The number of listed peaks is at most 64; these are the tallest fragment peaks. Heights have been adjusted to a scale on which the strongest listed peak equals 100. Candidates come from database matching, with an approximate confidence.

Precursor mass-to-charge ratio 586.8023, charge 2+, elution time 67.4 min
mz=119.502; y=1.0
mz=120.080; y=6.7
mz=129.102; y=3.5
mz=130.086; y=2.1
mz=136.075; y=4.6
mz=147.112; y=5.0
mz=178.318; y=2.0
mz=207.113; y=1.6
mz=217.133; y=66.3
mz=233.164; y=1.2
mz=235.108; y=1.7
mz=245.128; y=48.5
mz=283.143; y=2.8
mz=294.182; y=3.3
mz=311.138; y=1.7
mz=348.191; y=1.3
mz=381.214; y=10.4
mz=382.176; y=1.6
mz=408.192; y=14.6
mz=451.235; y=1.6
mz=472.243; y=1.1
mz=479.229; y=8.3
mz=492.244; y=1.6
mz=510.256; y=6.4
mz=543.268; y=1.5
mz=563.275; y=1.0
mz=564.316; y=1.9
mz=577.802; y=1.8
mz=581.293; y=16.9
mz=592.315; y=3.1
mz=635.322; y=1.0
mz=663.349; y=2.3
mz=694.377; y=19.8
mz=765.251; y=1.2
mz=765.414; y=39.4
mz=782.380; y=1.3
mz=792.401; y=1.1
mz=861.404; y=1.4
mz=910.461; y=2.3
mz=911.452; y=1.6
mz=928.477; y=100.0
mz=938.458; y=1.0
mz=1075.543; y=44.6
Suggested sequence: PFYALAESFK
Match confidence: 0.99
Molecular formula: C58H81N11O15; Theoretical neutral mass: 1171.5914 Da; Precursor error: -1.1 ppm; Explained intensity: 97%; Backbone bonds with an ion: 9 of 9; Precursor neutral mass: 1171.590 Da
Fragment annotation:
mz,ion
120.080,F immonium
129.102,y1-H2O
130.086,y1-NH3
136.075,Y immonium
147.112,y1
207.113,internal YA-CO
217.133,a2
235.108,internal YA
245.128,b2
283.143,internal FY-CO
294.182,y2
311.138,internal FY
348.191,internal YAL
381.214,y3
382.176,internal FYA
408.192,b3
451.235,a4
479.229,b4
492.244,y4-H2O
510.256,y4
564.316,a5
577.802,p-H2O(2+)
581.293,y5
592.315,b5
663.349,b6
694.377,y6
765.414,y7
910.461,y8-H2O
911.452,y8-NH3
928.477,y8
1075.543,y9

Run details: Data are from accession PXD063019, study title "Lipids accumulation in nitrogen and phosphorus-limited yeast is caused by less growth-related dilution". Organisms in this study: Yarrowia lipolytica and Rhodotorula toruloides. The sample: strain: IFO0880; material: cells; method: label-free data-dependent acquisition, Orbitrap Fusion Lumos. Protease for the digest: trypsin. Frag. method: HCD.